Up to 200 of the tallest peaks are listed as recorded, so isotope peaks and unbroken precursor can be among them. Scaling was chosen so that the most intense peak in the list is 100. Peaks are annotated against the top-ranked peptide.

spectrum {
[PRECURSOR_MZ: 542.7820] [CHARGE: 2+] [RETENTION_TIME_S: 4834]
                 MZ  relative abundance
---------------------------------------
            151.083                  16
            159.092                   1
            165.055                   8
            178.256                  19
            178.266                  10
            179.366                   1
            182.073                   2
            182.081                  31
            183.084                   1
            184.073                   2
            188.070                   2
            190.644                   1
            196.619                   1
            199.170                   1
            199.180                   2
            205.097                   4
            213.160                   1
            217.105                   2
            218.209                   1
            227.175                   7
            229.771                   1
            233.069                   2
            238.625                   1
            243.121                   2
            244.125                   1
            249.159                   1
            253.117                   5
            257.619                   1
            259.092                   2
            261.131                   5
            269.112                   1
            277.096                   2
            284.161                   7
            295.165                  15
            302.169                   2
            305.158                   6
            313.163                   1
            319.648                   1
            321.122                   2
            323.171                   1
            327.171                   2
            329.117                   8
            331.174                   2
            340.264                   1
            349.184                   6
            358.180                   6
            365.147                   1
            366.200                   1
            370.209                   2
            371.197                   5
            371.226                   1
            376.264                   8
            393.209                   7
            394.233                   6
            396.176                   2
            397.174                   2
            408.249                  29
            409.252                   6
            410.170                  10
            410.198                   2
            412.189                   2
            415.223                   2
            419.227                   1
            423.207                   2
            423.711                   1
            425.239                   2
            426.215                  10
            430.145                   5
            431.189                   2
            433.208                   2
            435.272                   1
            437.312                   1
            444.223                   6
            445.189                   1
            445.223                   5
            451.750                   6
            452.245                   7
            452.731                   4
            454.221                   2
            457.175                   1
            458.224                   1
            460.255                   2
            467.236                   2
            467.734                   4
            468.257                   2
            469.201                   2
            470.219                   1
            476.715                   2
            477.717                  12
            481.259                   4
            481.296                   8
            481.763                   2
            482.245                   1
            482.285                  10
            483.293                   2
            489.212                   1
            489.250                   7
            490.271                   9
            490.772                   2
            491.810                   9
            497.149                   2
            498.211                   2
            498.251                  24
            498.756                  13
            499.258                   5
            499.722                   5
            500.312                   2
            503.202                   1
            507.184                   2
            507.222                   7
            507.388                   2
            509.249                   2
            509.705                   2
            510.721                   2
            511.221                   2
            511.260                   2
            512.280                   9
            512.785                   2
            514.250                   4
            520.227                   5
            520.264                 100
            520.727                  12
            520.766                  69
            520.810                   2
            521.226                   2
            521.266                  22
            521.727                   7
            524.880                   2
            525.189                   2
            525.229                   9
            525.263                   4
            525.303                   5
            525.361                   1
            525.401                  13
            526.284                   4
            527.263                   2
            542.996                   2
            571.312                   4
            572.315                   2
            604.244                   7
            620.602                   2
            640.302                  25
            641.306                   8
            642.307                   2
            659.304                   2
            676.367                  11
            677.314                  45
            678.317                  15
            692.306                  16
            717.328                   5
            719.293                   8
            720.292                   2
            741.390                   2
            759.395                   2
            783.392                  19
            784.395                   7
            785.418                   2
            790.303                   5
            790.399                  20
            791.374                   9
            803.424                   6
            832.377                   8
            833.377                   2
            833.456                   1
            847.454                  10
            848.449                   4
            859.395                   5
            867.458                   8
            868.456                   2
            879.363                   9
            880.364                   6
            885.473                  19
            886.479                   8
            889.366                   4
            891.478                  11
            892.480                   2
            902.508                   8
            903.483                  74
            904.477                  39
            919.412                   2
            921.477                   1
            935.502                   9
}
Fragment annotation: 182.081 y1 +Y, 295.165 y2 +L, 408.249 y3 +L, 571.312 y4 +Y, 783.392 y6 +PD, 302.169 b3 +STL, 514.250 b5 +PD, 677.314 b6 +Y, 790.399 b7 +L, 903.483 b8 +L, 284.161 b3-H2O, 659.304 b6-H2O, 885.473 b8-H2O, 183.084 y1 isotope, 409.252 y3 isotope, 572.315 y4 isotope, 678.317 b6 isotope, 784.395 y6 isotope, 886.479 b8-H2O isotope
Possible sequences:
  STLPDYLLY (0.99)
Elemental formula: C52H77N9O16
Calculated monoisotopic mass: 1083.5488 Da
Intensity explained: 25%
Bonds covered: 5 of 8
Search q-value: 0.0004
Species: Homo sapiens
Residues the ladder does not order: S1-L3, P4-D5

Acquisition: Species: Homo sapiens. The sample: material: brain tumor tissue; clinical group: medulloblastoma; extract: HLA class I immunoprecipitation (W6/32). Data were acquired on peptides that had not been treated with a protease. Fragmentation was carried out by CID, with Orbitrap Fusion Lumos as the instrument.